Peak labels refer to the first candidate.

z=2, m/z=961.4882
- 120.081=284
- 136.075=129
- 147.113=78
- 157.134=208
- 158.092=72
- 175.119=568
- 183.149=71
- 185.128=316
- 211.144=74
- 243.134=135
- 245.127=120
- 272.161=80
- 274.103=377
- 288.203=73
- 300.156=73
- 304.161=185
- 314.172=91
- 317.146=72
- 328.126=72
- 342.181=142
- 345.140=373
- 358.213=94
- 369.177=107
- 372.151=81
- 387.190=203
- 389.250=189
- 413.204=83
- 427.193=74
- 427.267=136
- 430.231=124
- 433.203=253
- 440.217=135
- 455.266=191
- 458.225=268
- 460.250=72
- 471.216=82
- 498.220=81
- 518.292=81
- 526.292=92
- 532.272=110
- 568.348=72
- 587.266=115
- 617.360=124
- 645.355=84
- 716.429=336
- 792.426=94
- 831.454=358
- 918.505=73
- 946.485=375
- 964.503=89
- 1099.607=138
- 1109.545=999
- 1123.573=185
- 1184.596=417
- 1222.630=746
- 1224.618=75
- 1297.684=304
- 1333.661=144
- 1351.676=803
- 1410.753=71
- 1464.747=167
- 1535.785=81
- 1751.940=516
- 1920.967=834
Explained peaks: 175.119 is y(1) | 288.203 is y(2) | 389.250 is y(3) | 518.292 is y(4) | 617.360 is y(5) | 716.429 is y(6) | 831.454 is y(7) | 946.485 is y(8) | 1109.545 is y(9) | 1222.630 is y(10) | 1351.676 is y(11) | 1464.747 is y(12) | 1535.785 is y(13) | 185.128 is b(2) | 272.161 is b(3) | 387.190 is b(4) | 458.225 is b(5) | 158.092 is y(1)-NH3 | 1333.661 is y(11)-H2O | 369.177 is b(4)-H2O | 440.217 is b(5)-H2O | 157.134 is a(2) | 430.231 is a(5) | 243.134 is int LE | 274.103 is int ASD | 300.156 is int DAL | 314.172 is int ALE | 345.140 is int ASDA | 136.075 is immonium Y
Rank 1: IASDALELYDDVVETLR
Certainty: secure
Alternatives: none in contention
Chemical formula: C84H136N20O31; Monoisotopic mass: 1920.9680 Da; Precursor error: -3.2 ppm; Explained intensity: 58%; Backbone bonds with an ion: 15 of 16; Measured neutral mass: 1920.962 Da; Order not fixed by the main ion series: I1-A2

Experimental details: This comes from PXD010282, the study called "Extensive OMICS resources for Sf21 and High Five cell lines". Species listed for the study: Spodoptera frugiperda and Trichoplusia ni. Experimental condition: strain: Sf21; material: cells; extract: tryptic peptides, high pH reversed-phase prefractionated; method: MaxQuant Andromeda peak list, HCD FTMS. Enzymatic digestion was performed using trypsin. Note that fragments of known charge are reported as if singly charged.